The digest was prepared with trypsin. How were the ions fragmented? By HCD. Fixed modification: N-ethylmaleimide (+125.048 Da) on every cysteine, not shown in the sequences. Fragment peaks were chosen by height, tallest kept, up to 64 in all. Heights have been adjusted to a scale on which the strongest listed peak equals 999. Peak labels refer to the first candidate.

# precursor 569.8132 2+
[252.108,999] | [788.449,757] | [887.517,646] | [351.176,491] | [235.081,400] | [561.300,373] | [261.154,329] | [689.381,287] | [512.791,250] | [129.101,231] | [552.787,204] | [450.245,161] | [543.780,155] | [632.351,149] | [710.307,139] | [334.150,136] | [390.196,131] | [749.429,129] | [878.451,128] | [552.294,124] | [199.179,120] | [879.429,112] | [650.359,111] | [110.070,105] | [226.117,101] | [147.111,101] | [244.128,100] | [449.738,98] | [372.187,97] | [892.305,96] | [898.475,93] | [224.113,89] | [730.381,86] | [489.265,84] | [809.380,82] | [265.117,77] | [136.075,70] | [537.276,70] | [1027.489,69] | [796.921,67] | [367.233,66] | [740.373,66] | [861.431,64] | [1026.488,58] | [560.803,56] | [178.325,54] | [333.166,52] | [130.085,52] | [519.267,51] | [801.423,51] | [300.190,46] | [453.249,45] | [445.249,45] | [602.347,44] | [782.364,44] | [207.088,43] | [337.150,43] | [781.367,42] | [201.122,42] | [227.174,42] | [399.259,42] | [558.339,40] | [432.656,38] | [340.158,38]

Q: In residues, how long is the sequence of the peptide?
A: The peptide is 10 residues long.

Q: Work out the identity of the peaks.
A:
- 147.111: y1
- 261.154: y2
- 390.196: y3
- 489.265: y4
- 602.347: y5
- 689.381: y6
- 788.449: y7
- 887.517: y8
- 512.791: y9 2+
- 252.108: b2
- 351.176: b3
- 450.245: b4
- 537.276: b5
- 650.359: b6
- 749.429: b7
- 129.101: y1-H2O
- 130.085: y1-NH3
- 244.128: y2-NH3
- 372.187: y3-H2O
- 235.081: b2-NH3
- 333.166: b3-H2O
- 334.150: b3-NH3
- 519.267: b5-H2O
- 632.351: b6-H2O
- 224.113: a2
- 560.803: precursor-H2O 2+
- 561.300: precursor-NH3 2+
- 201.122: int(SL)
- 300.190: int(VSL)
- 399.259: int(VVSL)
- 110.070: H immonium

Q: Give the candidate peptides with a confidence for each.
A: NHVVSLVENK, 99%

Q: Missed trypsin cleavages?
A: None were missed.